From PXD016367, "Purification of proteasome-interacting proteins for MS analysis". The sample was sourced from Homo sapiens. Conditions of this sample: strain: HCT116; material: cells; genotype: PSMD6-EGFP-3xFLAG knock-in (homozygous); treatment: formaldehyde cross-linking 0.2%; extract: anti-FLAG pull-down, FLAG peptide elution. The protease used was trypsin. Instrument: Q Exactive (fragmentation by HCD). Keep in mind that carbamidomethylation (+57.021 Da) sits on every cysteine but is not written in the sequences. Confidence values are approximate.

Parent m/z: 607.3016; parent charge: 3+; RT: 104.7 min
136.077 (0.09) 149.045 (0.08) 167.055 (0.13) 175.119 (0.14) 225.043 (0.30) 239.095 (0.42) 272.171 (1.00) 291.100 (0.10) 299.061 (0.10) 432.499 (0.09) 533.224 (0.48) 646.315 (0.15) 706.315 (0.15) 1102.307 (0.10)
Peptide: (+42.01)-TM(+15.99)LELINQLDGFDPR
Confidence: uncertain, 40%
Also possible: something unlisted, uncertain, 60%
Measured neutral mass: 1818.883 Da
Peak identities:
| m/z | ion |
|---|---|
| 175.119 | y1 |
| 272.171 | y2 |
| 706.315 | y6 |
| 291.100 | b2 |
| 533.224 | b4 |
| 646.315 | b5 |